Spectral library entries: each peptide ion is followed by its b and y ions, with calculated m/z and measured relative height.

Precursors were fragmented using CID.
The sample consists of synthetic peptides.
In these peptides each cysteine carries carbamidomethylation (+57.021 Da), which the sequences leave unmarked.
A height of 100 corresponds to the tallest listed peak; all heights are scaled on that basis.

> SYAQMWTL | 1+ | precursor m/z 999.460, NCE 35
322.140 1 b3+
419.229 5 y3+
450.198 6 b4+
550.269 9 y4+
581.239 37 b5+
678.328 8 y5+
749.365 61 y6+
767.318 100 b6+
868.366 72 b7+

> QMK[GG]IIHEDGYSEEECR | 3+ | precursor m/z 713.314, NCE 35
260.106 2 b2+
335.150 25 y2+
405.158 8 y6++
464.192 24 y3+
486.690 9 y7++
497.761 2 b7++
502.244 2 b3+
515.201 4 y8++
555.274 2 b8++
572.714 3 y9++
583.785 3 b9++
593.235 46 y4+
615.328 3 b4+
637.236 11 y10++
665.316 5 b10++
705.765 30 y11++
722.277 35 y5+
728.412 2 b5+
762.307 63 y12++
773.354 6 b12++
809.309 100 y6+
818.849 63 y13++
837.875 3 b13++
865.471 3 b6+
902.396 4 b14++
939.918 20 y14++
972.373 14 y7+
982.412 3 b15++
994.514 2 b7+
1005.438 3 y15++
1029.394 32 y8+
1144.421 23 y9+
1273.464 13 y10+

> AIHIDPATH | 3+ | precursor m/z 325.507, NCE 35
156.077 6 y1+
185.128 3 b2+
213.111 58 y4++
257.124 11 y2+
270.624 3 y5++
275.653 100 b5++
359.698 6 b7++
395.696 31 y7++
410.222 2 b8++
425.214 53 y4+
435.271 2 b4+
452.238 23 y8++
540.241 1 y5+
550.298 23 b5+
647.351 1 b6+

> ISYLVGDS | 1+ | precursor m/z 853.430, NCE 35
364.187 21 b3+
377.167 7 y4+
477.271 23 b4+
490.251 10 y5+
576.339 76 b5+
633.361 24 b6+
653.314 18 y6+
740.346 6 y7+
748.388 100 b7+

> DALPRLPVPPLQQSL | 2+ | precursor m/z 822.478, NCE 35
553.309 2 b5+
666.393 6 b6+
672.904 32 y12++
685.388 1 y6+
713.414 8 b13++
729.446 9 y13++
756.930 11 b14++
764.964 3 y14++
782.441 100 y7+
862.515 97 b8+
959.567 1 b9+
978.562 6 y9+
1091.646 2 y10+
1169.704 3 b11+
1297.763 3 b12+
1344.800 5 y12+